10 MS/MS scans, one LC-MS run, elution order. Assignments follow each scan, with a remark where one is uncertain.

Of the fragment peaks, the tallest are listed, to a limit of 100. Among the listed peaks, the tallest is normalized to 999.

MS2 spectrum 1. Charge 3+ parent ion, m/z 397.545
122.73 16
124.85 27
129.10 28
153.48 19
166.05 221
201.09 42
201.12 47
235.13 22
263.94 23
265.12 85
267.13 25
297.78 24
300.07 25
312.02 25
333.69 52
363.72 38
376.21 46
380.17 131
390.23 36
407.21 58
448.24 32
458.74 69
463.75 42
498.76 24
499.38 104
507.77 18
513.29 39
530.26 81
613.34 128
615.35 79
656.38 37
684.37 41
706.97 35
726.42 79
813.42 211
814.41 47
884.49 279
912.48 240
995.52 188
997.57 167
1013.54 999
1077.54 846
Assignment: LPDTTREIVM(ox)
Chance of being right: 0.75
Measured neutral mass: 1189.613 Da
Interpreted peaks:
mz,ion
166.05,y1
201.12,y2-CH4SO
265.12,y2
333.69,b6-H2O^2+
376.21,prec-CH4SO^3+
407.21,b7^2+
463.75,b8^2+
513.29,b9^2+
530.26,y9-H2O^2+
656.38,a6
684.37,b6
813.42,b7
1013.54,y9-CH4SO
1077.54,y9

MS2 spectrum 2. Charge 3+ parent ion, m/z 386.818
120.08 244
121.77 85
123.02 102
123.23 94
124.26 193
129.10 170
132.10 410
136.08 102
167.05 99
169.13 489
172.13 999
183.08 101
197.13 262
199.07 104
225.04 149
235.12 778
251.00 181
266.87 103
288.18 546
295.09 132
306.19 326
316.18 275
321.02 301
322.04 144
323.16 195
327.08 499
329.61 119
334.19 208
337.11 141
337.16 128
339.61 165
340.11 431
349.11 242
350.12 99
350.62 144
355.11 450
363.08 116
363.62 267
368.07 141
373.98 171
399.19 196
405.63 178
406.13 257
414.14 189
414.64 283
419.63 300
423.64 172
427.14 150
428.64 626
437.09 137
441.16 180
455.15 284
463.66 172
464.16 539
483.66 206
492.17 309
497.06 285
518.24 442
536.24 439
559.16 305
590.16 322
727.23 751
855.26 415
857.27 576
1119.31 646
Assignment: no peptide assigned
Measured neutral mass: 1157.432 Da

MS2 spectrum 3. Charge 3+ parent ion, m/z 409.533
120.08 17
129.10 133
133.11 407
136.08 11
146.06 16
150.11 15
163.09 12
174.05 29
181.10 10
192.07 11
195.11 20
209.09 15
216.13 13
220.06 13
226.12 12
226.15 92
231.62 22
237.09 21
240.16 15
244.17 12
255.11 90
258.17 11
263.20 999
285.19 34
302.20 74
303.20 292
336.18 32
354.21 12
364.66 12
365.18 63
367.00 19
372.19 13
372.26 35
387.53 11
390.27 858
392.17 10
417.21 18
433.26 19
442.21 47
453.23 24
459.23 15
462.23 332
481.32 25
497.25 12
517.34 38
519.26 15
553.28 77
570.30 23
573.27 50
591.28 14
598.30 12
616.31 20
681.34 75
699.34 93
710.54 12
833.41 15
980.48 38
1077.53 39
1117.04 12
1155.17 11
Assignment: unknown
Measured neutral mass: 1225.577 Da

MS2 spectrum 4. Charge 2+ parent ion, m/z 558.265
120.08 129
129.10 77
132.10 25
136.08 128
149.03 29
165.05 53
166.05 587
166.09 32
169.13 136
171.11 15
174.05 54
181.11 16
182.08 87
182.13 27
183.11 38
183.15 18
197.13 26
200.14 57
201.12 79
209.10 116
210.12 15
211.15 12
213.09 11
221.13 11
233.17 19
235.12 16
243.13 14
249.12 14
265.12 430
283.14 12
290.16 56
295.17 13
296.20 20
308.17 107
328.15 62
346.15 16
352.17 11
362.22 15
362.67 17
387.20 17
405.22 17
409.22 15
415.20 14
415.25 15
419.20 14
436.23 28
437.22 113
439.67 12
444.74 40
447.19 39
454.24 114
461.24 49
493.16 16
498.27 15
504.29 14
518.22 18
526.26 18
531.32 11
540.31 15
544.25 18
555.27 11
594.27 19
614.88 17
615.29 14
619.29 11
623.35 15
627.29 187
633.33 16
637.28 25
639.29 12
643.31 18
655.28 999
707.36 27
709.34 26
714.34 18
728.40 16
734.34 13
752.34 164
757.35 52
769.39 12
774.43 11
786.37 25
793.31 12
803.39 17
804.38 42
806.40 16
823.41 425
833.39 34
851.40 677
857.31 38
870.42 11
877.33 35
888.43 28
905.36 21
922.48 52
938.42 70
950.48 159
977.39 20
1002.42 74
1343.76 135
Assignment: unknown
Measured neutral mass: 1114.515 Da

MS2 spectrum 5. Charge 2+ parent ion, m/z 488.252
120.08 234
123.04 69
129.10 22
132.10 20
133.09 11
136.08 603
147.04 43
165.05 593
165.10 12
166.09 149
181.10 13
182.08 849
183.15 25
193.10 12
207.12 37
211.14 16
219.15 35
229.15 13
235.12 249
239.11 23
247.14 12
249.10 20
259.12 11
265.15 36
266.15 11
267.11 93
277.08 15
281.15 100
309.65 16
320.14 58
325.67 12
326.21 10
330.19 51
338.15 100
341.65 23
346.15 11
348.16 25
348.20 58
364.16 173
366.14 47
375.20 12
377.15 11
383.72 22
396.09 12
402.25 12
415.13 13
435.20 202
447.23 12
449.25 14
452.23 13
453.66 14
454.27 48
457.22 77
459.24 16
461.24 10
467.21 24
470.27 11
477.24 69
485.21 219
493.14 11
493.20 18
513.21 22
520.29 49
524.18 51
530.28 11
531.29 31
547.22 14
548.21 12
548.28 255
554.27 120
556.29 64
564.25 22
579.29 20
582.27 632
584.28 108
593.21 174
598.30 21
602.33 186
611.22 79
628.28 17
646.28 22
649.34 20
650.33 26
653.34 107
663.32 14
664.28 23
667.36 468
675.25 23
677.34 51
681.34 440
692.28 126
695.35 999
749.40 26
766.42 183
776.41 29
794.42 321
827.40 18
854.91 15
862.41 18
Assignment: IPHEAFVY
Chance of being right: 0.95
Modifications: none; Elemental formula: C48H66N10O12; Theoretical neutral mass: 974.4862 Da; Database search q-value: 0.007; Measured neutral mass: 974.489 Da
Interpreted peaks:
mz,ion
136.08,imm Y
182.08,y1
183.15,a2
211.14,b2
281.15,y2
320.14,int. HEA-H2O
330.19,b3-H2O
338.15,int. HEA
348.16,int. EAF
348.20,b3
364.16,int. PHE
435.20,int. PHEA
447.23,int. EAFV
449.25,a4
459.24,b4-H2O
477.24,b4
485.21,int. HEAF
520.29,a5
548.28,b5
582.27,int. PHEAF
667.36,a6
677.34,b6-H2O
681.34,int. PHEAFV
695.35,b6
766.42,a7
776.41,b7-H2O
794.42,b7
862.41,y7

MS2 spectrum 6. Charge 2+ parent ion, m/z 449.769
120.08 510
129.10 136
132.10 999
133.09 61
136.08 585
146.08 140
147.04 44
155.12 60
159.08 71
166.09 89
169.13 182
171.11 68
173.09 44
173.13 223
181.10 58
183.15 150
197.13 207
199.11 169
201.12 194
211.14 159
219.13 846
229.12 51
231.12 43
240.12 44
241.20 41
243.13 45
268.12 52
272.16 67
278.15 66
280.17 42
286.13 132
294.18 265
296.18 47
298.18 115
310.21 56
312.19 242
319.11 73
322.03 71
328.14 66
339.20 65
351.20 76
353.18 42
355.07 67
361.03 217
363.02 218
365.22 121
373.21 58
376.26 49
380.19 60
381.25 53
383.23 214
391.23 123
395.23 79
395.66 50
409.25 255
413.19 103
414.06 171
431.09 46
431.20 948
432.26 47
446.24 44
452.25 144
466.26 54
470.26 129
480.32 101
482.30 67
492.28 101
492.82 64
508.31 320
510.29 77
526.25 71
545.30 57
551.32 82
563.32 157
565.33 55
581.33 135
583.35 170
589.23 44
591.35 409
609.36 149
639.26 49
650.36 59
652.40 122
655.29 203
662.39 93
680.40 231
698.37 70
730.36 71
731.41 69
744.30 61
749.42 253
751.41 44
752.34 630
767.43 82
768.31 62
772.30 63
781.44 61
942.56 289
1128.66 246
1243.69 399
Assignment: VPTPITASL
Chance of being right: 0.98
Modifications: none; Elemental formula: C41H71N9O13; Theoretical neutral mass: 897.5171 Da; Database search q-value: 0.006; Measured neutral mass: 897.523 Da
Interpreted peaks:
mz,ion
132.10,y1
169.13,a2
197.13,b2
201.12,y2-H2O
219.13,y2
272.16,y3-H2O
280.17,b3-H2O
294.18,int. TPI-H2O
298.18,b3
312.19,int. TPI
373.21,y4-H2O
383.23,int. PITA
395.23,b4
409.25,int. PTPI
470.26,int. PITAS
480.32,a5
508.31,b5
510.29,int. PTPIT
581.33,int. PTPITA
583.35,y6-H2O
591.35,b6-H2O
609.36,b6
652.40,a7
662.39,b7-H2O
680.40,b7
749.42,b8-H2O
767.43,b8
781.44,y8-H2O

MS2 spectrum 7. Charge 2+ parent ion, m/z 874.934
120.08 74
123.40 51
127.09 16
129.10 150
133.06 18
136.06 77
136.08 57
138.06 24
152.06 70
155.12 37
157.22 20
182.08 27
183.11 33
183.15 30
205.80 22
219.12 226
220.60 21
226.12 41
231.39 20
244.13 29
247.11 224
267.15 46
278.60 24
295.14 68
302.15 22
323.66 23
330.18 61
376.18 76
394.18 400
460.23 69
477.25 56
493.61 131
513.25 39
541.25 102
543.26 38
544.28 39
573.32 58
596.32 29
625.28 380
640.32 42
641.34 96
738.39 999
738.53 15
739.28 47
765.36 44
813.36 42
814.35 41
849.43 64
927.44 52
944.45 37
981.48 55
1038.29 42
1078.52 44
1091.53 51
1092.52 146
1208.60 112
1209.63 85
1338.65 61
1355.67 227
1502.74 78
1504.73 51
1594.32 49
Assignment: M(ox)VFFVQNEPPHQIF
Chance of being right: 0.99
Modifications: oxidation on M1; Elemental formula: C83H117N19O21S; Theoretical neutral mass: 1747.8392 Da; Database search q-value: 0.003; Measured neutral mass: 1747.853 Da
Interpreted peaks:
mz,ion
120.08,imm F
183.11,b2-CH4SO
219.12,a2
247.11,b2
267.15,int. FF-CO
295.14,int. FF
330.18,b3-CH4SO
394.18,b3
460.23,int. PPHQ
477.25,b4-CH4SO
513.25,a4
541.25,b4
544.28,y4
640.32,b5
641.34,y5
738.39,y6
849.43,y7-H2O
981.48,y8
1091.53,y9-H2O
1092.52,y9-NH3
1208.60,y10
1338.65,y11-NH3
1355.67,y11
1502.74,y12

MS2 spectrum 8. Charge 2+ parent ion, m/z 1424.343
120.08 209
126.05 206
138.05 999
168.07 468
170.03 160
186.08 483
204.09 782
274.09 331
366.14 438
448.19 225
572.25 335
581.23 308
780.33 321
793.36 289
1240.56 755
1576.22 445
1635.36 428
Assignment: no confident match
Measured neutral mass: 2846.671 Da

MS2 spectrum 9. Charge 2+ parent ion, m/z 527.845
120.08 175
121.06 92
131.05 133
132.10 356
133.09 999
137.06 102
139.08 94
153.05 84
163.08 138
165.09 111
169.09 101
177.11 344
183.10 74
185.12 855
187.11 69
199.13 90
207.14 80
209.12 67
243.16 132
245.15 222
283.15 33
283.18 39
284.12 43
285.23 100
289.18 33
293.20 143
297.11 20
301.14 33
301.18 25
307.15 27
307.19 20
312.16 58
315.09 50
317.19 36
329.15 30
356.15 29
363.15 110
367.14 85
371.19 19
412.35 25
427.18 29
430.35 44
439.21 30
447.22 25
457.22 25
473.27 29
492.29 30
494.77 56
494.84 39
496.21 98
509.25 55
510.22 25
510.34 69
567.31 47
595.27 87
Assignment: no peptide assigned
Measured neutral mass: 1053.675 Da

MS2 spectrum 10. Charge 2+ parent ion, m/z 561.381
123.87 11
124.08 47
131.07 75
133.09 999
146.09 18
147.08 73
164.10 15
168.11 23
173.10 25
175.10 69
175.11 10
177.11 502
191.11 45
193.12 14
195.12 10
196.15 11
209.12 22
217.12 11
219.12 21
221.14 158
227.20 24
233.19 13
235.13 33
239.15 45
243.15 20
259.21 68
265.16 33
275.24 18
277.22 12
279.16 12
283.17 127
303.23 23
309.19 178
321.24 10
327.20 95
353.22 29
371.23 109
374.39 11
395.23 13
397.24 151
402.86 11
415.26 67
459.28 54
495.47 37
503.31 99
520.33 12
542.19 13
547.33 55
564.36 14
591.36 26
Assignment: unidentified
Measured neutral mass: 1120.747 Da

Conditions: Sample species: Homo sapiens. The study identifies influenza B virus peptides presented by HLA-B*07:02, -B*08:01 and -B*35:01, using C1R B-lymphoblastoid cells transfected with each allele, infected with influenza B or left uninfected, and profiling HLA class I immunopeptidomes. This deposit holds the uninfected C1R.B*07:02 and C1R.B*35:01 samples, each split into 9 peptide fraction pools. Sample conditions: strain: C1R.B*35:01; material: B-lymphoblastoid cells; genotype: transfected with HLA-B*35:01; treatment: uninfected; extract: HLA class I peptides immunopurified with W6/32 antibody; fraction: pool 9. No enzymatic digestion preceded the measurement of these peptides. Spectra were acquired on Q Exactive.